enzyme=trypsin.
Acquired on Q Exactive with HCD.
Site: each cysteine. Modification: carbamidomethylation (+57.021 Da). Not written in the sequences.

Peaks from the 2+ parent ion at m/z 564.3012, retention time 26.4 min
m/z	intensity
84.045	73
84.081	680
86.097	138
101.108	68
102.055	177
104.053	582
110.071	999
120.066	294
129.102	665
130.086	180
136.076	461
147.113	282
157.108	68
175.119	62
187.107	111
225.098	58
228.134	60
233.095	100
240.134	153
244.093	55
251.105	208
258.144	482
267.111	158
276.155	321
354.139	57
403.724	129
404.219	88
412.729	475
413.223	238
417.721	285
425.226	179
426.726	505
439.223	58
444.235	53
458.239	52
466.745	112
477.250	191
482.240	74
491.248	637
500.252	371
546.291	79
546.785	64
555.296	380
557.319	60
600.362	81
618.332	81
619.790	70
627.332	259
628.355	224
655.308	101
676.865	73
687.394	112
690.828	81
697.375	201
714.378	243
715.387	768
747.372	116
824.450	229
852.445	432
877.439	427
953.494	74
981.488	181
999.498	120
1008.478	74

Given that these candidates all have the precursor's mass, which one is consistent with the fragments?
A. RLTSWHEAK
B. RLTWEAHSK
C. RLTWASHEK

C, that is, RLTWASHEK. Ion types: b and y; matched: 3 for A, 4 for B and 9 for C.

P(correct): 99%
Interpreted peaks:
immonium E-H2O: 84.05
immonium K-NH3: 84.08
immonium L/I: 86.10
immonium K: 101.11
immonium E: 102.06
immonium H: 110.07
y1-H2O: 129.10
y1-NH3: 130.09
y1: 147.11
int(SH): 225.10
y2-H2O: 258.14
y2: 276.16
int(SHE): 354.14
b7-H2O²⁺: 417.72
b7²⁺: 426.73
y4-H2O: 482.24
b8²⁺: 491.25
prec-H2O²⁺: 555.30
b4: 557.32
a5: 600.36
b5: 628.36
a6: 687.39
b6-H2O: 697.38
b6: 715.39
a7: 824.45
b7: 852.45
a8: 953.49
b8: 981.49